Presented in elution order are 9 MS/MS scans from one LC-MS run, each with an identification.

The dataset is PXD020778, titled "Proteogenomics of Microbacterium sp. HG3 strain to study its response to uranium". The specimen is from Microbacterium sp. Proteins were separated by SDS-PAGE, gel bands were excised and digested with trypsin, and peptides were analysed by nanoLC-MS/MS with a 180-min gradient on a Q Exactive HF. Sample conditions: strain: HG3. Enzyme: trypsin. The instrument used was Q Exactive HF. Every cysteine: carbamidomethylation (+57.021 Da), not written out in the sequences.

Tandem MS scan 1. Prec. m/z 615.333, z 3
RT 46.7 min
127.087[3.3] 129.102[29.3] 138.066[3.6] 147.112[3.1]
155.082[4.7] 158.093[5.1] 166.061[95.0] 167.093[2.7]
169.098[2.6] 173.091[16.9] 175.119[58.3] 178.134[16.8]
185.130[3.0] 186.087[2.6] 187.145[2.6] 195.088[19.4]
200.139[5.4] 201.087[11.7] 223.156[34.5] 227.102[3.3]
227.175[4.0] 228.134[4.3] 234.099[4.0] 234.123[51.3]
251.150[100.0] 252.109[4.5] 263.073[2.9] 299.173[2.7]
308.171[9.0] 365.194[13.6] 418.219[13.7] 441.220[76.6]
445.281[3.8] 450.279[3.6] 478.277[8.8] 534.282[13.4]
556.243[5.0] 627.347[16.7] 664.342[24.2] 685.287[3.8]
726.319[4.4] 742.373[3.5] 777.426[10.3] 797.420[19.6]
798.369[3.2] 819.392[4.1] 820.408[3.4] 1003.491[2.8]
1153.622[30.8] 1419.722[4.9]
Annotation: y1 +R 175.119, y3 +HE 441.220, y4 +D 556.243, y5 +E 685.287, y6 +L 798.369, y8(2+) +LR 534.282, y14(2+) 797.420, b2 +IH 251.150, b3 +G 308.171, b4 +G 365.194, b5 +L 478.277, b8 +LAD 777.426, y1-NH3 158.093, a2 223.156, a5 450.279, int HG-CO 167.093, int LA 185.130, int HG 195.088, int LL 227.175, int GGL 228.134, int HGG 252.109
Leading candidate: IHGGLLADLRLEDHER
Estimated confidence: very strong
Explained intensity: 52% | Protein: Bifunctional phosphoribosylaminoimidazolecarboxamide formyltransferase/IMP cyclohydrolase (purH, A0ACD4B8Z2) | Protein positions: 87-102 | Order not shown by the fragments: I1-H2, L6-D8, L9-R10, H14-E15

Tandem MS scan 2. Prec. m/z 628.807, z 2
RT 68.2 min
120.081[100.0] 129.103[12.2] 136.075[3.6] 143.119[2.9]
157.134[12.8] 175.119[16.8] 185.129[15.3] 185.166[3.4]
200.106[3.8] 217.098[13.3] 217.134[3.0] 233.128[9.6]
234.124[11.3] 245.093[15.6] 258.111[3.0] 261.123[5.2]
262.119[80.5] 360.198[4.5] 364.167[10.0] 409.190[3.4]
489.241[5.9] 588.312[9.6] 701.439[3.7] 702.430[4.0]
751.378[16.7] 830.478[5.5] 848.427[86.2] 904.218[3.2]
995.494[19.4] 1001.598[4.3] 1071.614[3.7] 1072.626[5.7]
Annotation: y1 +R 175.119, y3 +QG 360.198, y4 +E 489.241, y5 +V 588.312, y6 +Y 751.378, y7 +P 848.427, y8 +F 995.494, b2 +FN 262.119, b3 +F 409.190, b2-NH3 245.093, a2 234.124, int PY-CO 233.128, int EQ 258.111, int PY 261.123, immonium F 120.081, immonium Y 136.075
Leading candidate: FNFPYVEQGR
Estimated confidence: very strong
Explained intensity: 79% | Order not shown by the fragments: F1-N2, Q8-G9

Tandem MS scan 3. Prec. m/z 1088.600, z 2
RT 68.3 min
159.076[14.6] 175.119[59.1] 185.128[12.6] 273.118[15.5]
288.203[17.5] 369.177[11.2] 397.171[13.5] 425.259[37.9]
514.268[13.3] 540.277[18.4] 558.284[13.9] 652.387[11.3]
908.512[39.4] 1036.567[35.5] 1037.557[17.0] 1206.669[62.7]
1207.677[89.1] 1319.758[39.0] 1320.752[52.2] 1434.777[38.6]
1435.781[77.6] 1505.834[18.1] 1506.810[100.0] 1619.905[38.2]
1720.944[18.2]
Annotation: y1 +R 175.119, y2 +L 288.203, y3 +H 425.259, y5 +NL 652.387, y7 +QQ 908.512, y8 +Q 1036.567, y10 +GL 1206.669, y11 +L 1319.758, y12 +D 1434.777, y13 +A 1505.834, b2 +IA 185.128, b6 558.284, b6-H2O 540.277, b15-H2O 1506.810, int AS 159.076, int SGQ 273.118, y10 isotope 1207.677, y11 isotope 1320.752
Leading candidate: IASGQTLADLGLQQQNLHLR
Estimated confidence: very strong
Explained intensity: 78% | Order not shown by the fragments: I1-A2, S3-T6, G11-L12, N16-L17

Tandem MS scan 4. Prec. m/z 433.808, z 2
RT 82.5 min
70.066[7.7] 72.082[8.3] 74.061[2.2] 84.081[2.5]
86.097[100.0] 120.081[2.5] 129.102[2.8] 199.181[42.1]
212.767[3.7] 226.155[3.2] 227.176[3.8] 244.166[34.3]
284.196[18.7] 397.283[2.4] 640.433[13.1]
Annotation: y2 +PK 244.166, y6 640.433, b2 +LL 227.176, b3 +G 284.196, b4 +L 397.283, y1-H2O 129.102, y2-H2O 226.155, a2 199.181, immonium P 70.066, immonium K-NH3 84.081, immonium L/I 86.097
Leading candidate: LLGLLLPK
Estimated confidence: very strong
Explained intensity: 93% | Order not shown by the fragments: P7-K8

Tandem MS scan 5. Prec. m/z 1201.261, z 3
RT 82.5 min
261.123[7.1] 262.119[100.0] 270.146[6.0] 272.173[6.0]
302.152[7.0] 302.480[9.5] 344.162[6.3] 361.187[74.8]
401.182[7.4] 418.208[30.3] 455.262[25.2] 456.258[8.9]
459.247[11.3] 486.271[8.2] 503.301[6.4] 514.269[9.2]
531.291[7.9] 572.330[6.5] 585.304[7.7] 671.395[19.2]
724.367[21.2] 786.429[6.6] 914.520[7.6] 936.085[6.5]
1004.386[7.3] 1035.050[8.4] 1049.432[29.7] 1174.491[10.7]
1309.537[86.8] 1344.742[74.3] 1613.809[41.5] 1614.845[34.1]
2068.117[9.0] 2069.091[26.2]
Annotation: y3 +FHR 459.247, y4 +I 572.330, y5 +V 671.395, y6 +D 786.429, y7 +K 914.520, y11 1344.742, b2 +NF 262.119, b3 +V 361.187, b4 +G 418.208, b5 +L 531.291, b3-NH3 344.162, b4-NH3 401.182, b5-NH3 514.269, b6-NH3 585.304, a5 503.301, int PAT 270.146, int PATGK 455.262
Leading candidate: NFVGLADGTQEWTDPATGKPGDGPLYKDVIFHR
Estimated confidence: strong
Explained intensity: 55% | Protein: Peptidylprolyl isomerase (NMQ05_00110, A0ACD4B5Z3) | Protein positions: 32-64 | Order not shown by the fragments: N1-F2, A6-D22, G23-Y26, F31-R33

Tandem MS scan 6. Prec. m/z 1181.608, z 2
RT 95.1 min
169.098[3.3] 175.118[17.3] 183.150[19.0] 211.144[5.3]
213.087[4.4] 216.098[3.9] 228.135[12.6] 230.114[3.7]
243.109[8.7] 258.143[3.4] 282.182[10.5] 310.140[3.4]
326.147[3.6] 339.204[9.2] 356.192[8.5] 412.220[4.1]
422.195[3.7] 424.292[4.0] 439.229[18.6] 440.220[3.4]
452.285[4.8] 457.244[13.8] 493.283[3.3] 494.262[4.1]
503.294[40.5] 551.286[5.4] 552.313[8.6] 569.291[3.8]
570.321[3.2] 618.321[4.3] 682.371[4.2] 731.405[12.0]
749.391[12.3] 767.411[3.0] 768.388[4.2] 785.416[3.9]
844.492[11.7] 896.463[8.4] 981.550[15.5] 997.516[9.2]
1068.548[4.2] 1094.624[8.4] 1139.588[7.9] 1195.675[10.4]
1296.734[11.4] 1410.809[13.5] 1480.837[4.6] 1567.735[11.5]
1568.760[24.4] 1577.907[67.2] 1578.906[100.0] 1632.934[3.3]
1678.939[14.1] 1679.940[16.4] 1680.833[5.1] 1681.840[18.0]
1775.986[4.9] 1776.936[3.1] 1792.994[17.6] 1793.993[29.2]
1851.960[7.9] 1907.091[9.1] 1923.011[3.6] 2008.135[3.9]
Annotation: y4 493.283, y7 +GQA 749.391, y8 +F 896.463, y9 +T 997.516, y10 +A 1068.548, y11 +A 1139.588, y15 1567.735, y16 +L 1680.833, b6 569.291, b7 +I 682.371, y2-NH3 258.143, b2-H2O 213.087, b3-H2O 310.140, b5-H2O 494.262, b6-H2O 551.286, b19-H2O 1851.960
Leading candidate: ETPIAGILGDQQAATFGQAAFQK
Estimated confidence: strong
Explained intensity: 14% | Protein: Glycerol kinase GlpK (glpK, A0ACD4B1M4) | Protein positions: 237-259 | Order not shown by the fragments: E1-G6, G9-Q12, G17-A19, A20-K23

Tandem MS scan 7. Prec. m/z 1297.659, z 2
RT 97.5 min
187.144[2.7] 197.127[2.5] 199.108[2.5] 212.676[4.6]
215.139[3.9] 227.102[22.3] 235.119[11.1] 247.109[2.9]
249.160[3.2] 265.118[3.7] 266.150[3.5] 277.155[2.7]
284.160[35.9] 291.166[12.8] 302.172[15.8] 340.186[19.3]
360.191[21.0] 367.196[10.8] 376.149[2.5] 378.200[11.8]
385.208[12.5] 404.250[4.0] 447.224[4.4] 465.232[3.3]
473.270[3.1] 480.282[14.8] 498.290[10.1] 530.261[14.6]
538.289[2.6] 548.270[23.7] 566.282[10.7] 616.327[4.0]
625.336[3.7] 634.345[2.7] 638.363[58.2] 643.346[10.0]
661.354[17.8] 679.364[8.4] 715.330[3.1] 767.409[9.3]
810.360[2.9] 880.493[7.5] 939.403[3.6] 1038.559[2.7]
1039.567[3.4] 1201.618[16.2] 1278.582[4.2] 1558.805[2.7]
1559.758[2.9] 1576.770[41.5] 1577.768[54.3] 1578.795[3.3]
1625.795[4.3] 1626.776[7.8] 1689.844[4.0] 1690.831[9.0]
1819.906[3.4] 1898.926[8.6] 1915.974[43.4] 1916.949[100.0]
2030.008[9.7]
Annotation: y3 +SGK 291.166, y4 +I 404.250, y6 +PH 638.363, y7 +E 767.409, y8 +L 880.493, y10 +SA 1038.559, y11 +Y 1201.618, y14 +PYD 1576.770, y15 +L 1689.844, y17 +PE 1915.974, b3 +STL 302.172, b4 +Y 465.232, b5 +T 566.282, b6 +L 679.364, y14-NH3 1559.758, y17-NH3 1898.926, b3-H2O 284.160, b4-H2O 447.224, b5-H2O 548.270, b6-H2O 661.354, b14-H2O 1625.795, a5 538.289, int TL-CO 187.144, int TL-H2O 197.127, int PE-CO 199.108, int TL 215.139, int PE 227.102, int PH 235.119, int YT-H2O 247.109, int LY-CO 249.160, int YT 265.118, int LY 277.155, int LPE 340.186, int TLY-H2O 360.191, int PYD 376.149, int TLY 378.200, int PELPYD 715.330, y10 isotope 1039.567, y14 isotope 1577.768
Leading candidate: STLYTLPELPYDYSALEPHISGK
Estimated confidence: very strong
Explained intensity: 68% | Order not shown by the fragments: S1-L3, P7-E8, P10-D12, S14-A15, P18-H19, S21-K23

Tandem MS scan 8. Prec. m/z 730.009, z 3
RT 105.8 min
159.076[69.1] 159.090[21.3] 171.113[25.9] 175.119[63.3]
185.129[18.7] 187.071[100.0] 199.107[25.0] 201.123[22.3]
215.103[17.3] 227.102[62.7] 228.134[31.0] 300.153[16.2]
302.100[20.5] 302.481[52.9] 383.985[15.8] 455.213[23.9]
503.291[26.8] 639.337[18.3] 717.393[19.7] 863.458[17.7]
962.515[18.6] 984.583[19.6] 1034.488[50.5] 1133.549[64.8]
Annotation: y1 +R 175.119, y4 +KAE 503.291, y6 +VD 717.393, y9 +ADM 1034.488, y10 +V 1133.549, b2 +AD 187.071, b3 +D 302.100, a2 159.076, int VA 171.113, int AL 185.129, int PE-CO 199.107, int VD 215.103, int PE 227.102, int LDA 300.153, int DPEL 455.213, int PELDAL 639.337
Leading candidate: ADDDPELDALVADMVDKAER
Estimated confidence: strong
Explained intensity: 76% | Protein: Transcriptional regulator (MLI01_02730, A0A4Y4B0Z3) | Protein positions: 116-135 | Order not shown by the fragments: A1-D2, D4-L10, A12-M14, V15-D16, K17-E19

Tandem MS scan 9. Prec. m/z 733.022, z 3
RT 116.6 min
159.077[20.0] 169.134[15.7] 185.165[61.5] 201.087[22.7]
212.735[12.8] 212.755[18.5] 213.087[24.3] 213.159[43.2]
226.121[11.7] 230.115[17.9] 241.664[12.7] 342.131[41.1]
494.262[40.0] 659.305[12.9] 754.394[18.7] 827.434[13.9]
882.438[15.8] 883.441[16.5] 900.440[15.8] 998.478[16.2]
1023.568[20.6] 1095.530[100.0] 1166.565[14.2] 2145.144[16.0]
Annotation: y4 494.262, y7 +EFL 883.441, y8 +D 998.478, y9 +P 1095.530, y10 +A 1166.565, b2 +TG 159.077, b3 +A 230.115, b8 659.305, b11 +IAG 900.440, b11-H2O 882.438, int EA 201.087, int PD 213.087, int PDE 342.131
Leading candidate: TGAADAATIAGMAPDEFLEAFK
Estimated confidence: strong
Explained intensity: 59% | Order not shown by the fragments: T1-G2, A4-T8, I9-G11, E16-L18, E19-K22